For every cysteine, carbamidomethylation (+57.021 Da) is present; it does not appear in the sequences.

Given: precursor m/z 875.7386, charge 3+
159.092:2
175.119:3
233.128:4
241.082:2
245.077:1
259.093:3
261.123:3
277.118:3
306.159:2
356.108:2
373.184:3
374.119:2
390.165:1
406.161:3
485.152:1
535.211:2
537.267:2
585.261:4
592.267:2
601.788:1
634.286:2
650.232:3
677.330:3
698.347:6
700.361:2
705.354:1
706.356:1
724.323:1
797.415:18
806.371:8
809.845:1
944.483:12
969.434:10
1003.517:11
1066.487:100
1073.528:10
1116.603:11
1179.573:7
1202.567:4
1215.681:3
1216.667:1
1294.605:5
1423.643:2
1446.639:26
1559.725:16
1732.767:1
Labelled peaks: 175.119: y1+, 233.128: int PY-CO, 241.082: int EE-H2O, 245.077: int ED, 259.093: int EE, 261.123: int PY, 277.118: int FE, 306.159: y2+, 356.108: int EED-H2O, 373.184: b3+, 374.119: int EED, 390.165: int PYE, 406.161: int FEE, 537.267: b9++, 585.261: b5+, 601.788: b10++, 677.330: y5+, 698.347: b6+, 797.415: b7+, 806.371: y6+, 944.483: b8+, 969.434: y7+, 1066.487: y8+, 1073.528: b9+, 1179.573: y9+, 1202.567: b10+, 1294.605: y10+, 1423.643: y11+, 1446.639: b12+, 1559.725: b13+
Candidates, best first: {"SERPDLVFEEEDLPYEEEIMR": "very strong"}
Mass error: -0.5 ppm; Bond coverage: 15 of 20; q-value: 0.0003; From protein: Pre-mRNA-splicing factor SYF1 (Xab2, Q9DCD2); Species: Mus musculus; Precursor neutral mass: 2624.194 Da

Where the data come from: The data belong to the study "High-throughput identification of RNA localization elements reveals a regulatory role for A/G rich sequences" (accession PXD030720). Derived from Mus musculus. The sample: material: RNA pull-down eluate from differentiated neuronal cell lysate; extract: desthiobiotinylated RNA affinity purification. Proteins were subjected to digestion with trypsin. The experiment used Q Exactive HF as its mass spectrometer. The software merged each recognised isotope cluster into one peak at charge 1.